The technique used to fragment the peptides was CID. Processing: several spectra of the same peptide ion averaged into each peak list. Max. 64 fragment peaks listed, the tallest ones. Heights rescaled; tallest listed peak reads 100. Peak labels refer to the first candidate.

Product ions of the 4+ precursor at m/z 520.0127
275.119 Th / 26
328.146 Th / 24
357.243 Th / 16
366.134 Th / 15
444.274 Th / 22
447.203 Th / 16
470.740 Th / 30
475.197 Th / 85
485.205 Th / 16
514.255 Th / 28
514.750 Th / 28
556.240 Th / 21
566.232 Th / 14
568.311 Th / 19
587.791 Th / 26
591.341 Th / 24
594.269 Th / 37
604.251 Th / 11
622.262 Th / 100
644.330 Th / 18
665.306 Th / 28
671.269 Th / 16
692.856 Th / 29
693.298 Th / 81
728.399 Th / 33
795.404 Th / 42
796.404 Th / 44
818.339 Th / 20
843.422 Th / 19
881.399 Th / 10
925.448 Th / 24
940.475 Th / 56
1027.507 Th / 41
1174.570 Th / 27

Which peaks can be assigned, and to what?
357.243 y3, 444.274 y4, 591.341 y5, 728.399 y6, 843.422 y7, 940.475 y8, 470.740 y8++, 1027.507 y9, 514.255 y9++, 1174.570 y10, 587.791 y10++, 644.330 y11++, 692.856 y12++, 275.119 b2, 475.197 b4, 622.262 b5, 693.298 b6, 328.146 b3-H2O, 604.251 b5-H2O, 447.203 a4, 594.269 a5, 665.306 a6, 485.205 int(HAEF), 514.750 y9++ isotope

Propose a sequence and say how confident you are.
HHAEFAPLFSPDHFSPLK [confident, 99%]

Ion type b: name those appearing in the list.
b2, b4, b5 and b6.

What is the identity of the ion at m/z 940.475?
The m/z 940.475 peak is y8, meaning the last 8 residues (PDHFSPLK), charge 1+.

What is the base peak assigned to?
The peak at m/z 622.262 is assigned to b5, which represents the first 5 residues (HHAEF), charge 1+.